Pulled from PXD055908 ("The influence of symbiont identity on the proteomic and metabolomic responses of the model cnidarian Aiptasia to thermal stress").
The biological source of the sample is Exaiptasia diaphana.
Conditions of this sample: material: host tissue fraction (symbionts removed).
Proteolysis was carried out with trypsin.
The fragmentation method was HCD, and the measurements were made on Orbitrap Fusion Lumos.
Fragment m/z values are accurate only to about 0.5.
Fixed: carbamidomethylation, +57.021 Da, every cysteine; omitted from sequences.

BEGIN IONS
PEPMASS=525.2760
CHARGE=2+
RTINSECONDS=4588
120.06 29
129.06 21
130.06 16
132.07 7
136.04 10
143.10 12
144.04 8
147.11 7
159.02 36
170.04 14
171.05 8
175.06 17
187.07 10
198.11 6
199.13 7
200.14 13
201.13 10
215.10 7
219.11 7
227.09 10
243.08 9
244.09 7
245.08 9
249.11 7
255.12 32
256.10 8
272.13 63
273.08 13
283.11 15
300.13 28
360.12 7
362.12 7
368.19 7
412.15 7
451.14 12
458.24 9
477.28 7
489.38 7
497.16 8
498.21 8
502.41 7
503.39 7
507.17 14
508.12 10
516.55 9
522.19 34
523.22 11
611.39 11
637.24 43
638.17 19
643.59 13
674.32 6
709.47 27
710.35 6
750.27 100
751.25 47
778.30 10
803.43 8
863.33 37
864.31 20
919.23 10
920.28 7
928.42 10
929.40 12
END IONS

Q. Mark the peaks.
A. {"y1 +R": 175.06, "y3 +FE": 451.14, "y4 +A": 522.19, "y5 +D": 637.24, "y6 +I": 750.27, "y7 +L": 863.33, "b2 +WL": 300.13, "a2": 272.13, "immonium F": 120.06, "y4 isotope": 523.22, "y5 isotope": 638.17, "y6 isotope": 751.25, "y7 isotope": 864.31}

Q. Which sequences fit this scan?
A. WLIDAFER [very strong]